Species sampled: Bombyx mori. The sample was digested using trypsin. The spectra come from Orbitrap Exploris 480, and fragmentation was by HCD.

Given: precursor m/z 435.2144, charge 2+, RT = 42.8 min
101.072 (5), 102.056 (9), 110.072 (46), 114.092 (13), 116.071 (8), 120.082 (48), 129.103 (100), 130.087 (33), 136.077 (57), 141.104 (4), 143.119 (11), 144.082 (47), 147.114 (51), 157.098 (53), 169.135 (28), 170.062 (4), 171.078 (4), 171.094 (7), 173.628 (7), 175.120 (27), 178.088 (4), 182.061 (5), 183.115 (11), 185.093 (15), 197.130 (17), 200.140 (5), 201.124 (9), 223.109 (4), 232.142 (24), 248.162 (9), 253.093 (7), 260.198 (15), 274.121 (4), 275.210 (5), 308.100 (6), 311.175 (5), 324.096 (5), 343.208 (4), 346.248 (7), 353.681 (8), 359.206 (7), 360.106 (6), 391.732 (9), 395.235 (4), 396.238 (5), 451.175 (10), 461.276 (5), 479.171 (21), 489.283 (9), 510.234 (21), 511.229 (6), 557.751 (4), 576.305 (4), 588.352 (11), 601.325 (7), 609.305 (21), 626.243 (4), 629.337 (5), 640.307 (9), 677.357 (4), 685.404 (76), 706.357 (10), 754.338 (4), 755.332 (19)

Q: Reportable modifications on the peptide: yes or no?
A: No reportable modification.

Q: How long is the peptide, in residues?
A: Residue count: 7.

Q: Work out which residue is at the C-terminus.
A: Arginine, symbol R.

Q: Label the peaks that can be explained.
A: y1 175.120; y2 232.142; y4 510.234; y5 609.305; y6 706.357; y6 2+ 353.681; Imm-Y 136.077

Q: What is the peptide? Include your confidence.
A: YPVYDGR
Est. probability: 98%